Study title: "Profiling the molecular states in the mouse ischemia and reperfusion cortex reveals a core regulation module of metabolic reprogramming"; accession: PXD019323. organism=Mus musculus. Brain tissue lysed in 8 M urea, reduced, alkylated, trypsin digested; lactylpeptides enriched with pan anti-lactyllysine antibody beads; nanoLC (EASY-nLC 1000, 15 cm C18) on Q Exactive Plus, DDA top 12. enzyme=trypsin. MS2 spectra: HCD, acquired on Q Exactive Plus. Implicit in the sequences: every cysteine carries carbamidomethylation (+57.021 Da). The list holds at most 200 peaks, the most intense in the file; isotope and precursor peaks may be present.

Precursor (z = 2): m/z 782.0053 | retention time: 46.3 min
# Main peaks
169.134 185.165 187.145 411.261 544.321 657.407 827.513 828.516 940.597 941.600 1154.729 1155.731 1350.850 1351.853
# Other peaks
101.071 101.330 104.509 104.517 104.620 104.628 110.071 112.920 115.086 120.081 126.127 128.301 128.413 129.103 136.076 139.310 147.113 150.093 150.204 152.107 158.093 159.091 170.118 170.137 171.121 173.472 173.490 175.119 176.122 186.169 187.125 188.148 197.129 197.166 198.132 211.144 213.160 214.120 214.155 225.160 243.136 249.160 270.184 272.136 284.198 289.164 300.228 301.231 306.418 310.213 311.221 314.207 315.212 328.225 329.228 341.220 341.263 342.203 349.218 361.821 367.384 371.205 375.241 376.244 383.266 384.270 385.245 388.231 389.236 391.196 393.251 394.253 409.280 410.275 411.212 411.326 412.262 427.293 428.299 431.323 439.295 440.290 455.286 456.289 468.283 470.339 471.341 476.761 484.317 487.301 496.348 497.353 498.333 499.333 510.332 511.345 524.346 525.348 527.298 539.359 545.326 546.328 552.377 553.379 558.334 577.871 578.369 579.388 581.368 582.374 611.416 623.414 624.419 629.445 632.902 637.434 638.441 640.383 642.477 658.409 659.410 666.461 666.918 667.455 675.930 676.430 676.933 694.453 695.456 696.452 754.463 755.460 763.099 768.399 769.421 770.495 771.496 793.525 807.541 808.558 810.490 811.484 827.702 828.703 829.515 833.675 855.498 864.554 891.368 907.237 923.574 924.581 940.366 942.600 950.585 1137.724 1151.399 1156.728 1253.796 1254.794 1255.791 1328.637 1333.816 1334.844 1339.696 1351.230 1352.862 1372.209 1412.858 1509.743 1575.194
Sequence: VIPVK[+86.0368]LGIIGVVNR, 0.90
Elemental formula: C73H131N19O18 | Calculated monoisotopic mass: 1561.9919 Da | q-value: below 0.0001 | Measured neutral mass: 1561.996 Da | Residues the ladder does not order: V1-I2
What each peak is: y1 +R at 175.119; y2 +N at 289.164; y3 +V at 388.231; y4 +V at 487.301; y5 +G at 544.321; y6 +I at 657.407; y7 +I at 770.495; y8 +G at 827.513; y9 +L at 940.597; y10 +K[+86.0368] at 1154.729; y10++ at 577.871; y11 +V at 1253.796; y12 +P at 1350.850; y12++ at 675.930; b2 +VI at 213.160; b3 +P at 310.213; b4 +V at 409.280; b5 +K[+86.0368] at 623.414; b7 +LG at 793.525; y1-NH3 at 158.093; y2-NH3 at 272.136; y3-NH3 at 371.205; y5-NH3 at 527.298; y6-NH3 at 640.383; y8-NH3 at 810.490; y9-NH3 at 923.574; y12-NH3 at 1333.816; b11-H2O++ at 579.388; a2 at 185.165; PV-CO internal at 169.134; PV internal at 197.129; IP internal at 211.144; VN internal at 214.120; IGV internal at 270.184; LGI internal at 284.198; K[+86.0368]L-CO internal at 300.228; VK[+86.0368] internal at 314.207; K[+86.0368]L internal at 328.225; GIIG internal at 341.220; IIGV internal at 383.266; K[+86.0368]LG internal at 385.245; PVK[+86.0368] internal at 411.261; VK[+86.0368]L internal at 427.293; VK[+86.0368]LG internal at 484.317; K[+86.0368]LGI internal at 498.333; IPVK[+86.0368] internal at 524.346; PVK[+86.0368]LG internal at 581.368; PVK[+86.0368]LGI internal at 694.453; PV-CO internal M+1 at 170.137; y1 M+1 at 176.122; a2 M+1 at 186.169; PV internal M+1 at 198.132; K[+86.0368]L-CO internal M+1 at 301.231; VK[+86.0368] internal M+1 at 315.212; K[+86.0368]L internal M+1 at 329.228; IIGV internal M+1 at 384.270; y3 M+1 at 389.236; PVK[+86.0368] internal M+1 at 412.262; VK[+86.0368]L internal M+1 at 428.299; K[+86.0368]LGI internal M+1 at 499.333; IPVK[+86.0368] internal M+1 at 525.348; y5 M+1 at 545.326; y5 M+2 at 546.328; y10++ M+1 at 578.369; PVK[+86.0368]LG internal M+1 at 582.374; b5 M+1 at 624.419; y6 M+1 at 658.409; y6 M+2 at 659.410; y12++ M+1 at 676.430; y12++ M+2 at 676.933; PVK[+86.0368]LGI internal M+1 at 695.456; y7 M+1 at 771.496; y8 M+1 at 828.516; y8 M+2 at 829.515; y9-NH3 M+1 at 924.581; y9 M+1 at 941.600; y9 M+2 at 942.600; y10 M+1 at 1155.731; y10 M+2 at 1156.728; y11 M+1 at 1254.794; y11 M+2 at 1255.791; y12 M+1 at 1351.853; y12 M+2 at 1352.862